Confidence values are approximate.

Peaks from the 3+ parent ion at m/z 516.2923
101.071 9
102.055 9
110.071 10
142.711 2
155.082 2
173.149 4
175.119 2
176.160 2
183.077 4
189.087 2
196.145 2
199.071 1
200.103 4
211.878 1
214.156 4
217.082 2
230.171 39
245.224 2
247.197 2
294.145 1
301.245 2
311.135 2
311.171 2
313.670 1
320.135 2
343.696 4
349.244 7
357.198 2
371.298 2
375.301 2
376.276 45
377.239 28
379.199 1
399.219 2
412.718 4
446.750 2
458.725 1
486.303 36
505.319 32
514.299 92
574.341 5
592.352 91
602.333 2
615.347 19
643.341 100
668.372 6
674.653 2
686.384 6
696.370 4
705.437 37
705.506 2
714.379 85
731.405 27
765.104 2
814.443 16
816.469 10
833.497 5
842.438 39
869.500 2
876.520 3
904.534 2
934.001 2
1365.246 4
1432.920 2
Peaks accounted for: 376.276 -> y_1, 505.319 -> y_2, 592.352 -> y_3, 705.437 -> y_4, 833.497 -> y_5, 904.534 -> y_6, 377.239 -> b_1, 514.299 -> b_2, 643.341 -> b_3, 714.379 -> b_4, 842.438 -> b_5, 574.341 -> y_3-H2O, 816.469 -> y_5-NH3, 696.370 -> b_4-H2O, 412.718 -> b_5-H2O²⁺, 349.244 -> a_1, 486.303 -> a_2, 615.347 -> a_3, 686.384 -> a_4, 814.443 -> a_5, 189.087 -> internal-SE-CO, 199.071 -> internal-SE-H2O, 200.103 -> internal-AQ, 217.082 -> internal-SE, 101.071 -> Q immonium, 102.055 -> E immonium, 110.071 -> H immonium, 230.171 -> cleaved tag
Suggested sequence: (+229.16)-FHEAQLSEK(+229.16) (0.99)
Molecular formula: C64[13C]8H113N15[15N]2O20; Calculated mass: 1545.8557 Da; Precursor mass error: -0.4 ppm; Matched intensity: 88%; Protein: Nuclear pore complex protein Nup155 (NUP155, A0A8C0M5H0); Observed mass: 1545.855 Da; Residues the ladder does not order: none

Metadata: The sample originates from Canis lupus familiaris. The sample: strain: MDCK-II. enzyme=trypsin. These spectra were measured on Orbitrap Fusion Lumos.